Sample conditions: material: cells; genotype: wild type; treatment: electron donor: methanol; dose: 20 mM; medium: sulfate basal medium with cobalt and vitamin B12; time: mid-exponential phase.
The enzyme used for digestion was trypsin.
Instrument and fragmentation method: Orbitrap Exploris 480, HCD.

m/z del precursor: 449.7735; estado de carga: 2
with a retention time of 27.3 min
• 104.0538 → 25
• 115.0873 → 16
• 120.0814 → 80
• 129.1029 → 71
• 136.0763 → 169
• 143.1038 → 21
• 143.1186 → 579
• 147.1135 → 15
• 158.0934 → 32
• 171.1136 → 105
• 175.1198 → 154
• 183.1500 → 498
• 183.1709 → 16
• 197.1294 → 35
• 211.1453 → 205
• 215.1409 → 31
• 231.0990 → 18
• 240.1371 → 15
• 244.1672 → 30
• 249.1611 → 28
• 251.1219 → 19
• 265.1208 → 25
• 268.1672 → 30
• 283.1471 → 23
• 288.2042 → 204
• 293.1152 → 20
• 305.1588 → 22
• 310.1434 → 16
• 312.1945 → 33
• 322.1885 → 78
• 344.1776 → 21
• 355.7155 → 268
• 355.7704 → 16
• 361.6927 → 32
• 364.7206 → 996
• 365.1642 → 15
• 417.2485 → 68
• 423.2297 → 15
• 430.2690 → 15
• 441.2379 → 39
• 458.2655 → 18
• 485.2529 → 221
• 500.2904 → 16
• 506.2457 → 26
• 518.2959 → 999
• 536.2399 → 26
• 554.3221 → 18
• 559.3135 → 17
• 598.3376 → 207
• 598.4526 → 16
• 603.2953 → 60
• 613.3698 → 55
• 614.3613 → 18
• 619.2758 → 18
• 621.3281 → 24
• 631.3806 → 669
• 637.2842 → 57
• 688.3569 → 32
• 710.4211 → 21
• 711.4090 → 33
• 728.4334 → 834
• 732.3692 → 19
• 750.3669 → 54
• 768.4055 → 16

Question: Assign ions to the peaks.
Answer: 175.1198 = y1 +R, 288.2042 = y2 +L, 417.2485 = y3 +E, 518.2959 = y4 +T, 631.3806 = y5 +L, 728.4334 = y6 +P, 364.7206 = y6²⁺, 171.1136 = b2 +GL, 268.1672 = b3 +P, 158.0934 = y1-NH3, 500.2904 = y4-H2O, 613.3698 = y5-H2O, 710.4211 = y6-H2O, 711.4090 = y6-NH3, 355.7155 = y6-H2O²⁺, 143.1186 = a2, 183.1500 = int(LP-CO), 197.1294 = int(LT-H2O), 211.1453 = int(LP), 215.1409 = int(LT), 231.0990 = int(TE), 312.1945 = int(PLT), 441.2379 = int(PLTE), 554.3221 = int(PLTEL)

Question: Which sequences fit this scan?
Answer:
  GLPLTELR | near certain

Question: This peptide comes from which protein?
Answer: Aminodeoxyfutalosine synthase (mqnE, A0A4V0YR60, Solidesulfovibrio carbinolicus), residues 335 to 342.

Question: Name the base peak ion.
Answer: The peak at m/z 518.2959 comes from y4, that is, the last 4 residues (TELR), charge 1+.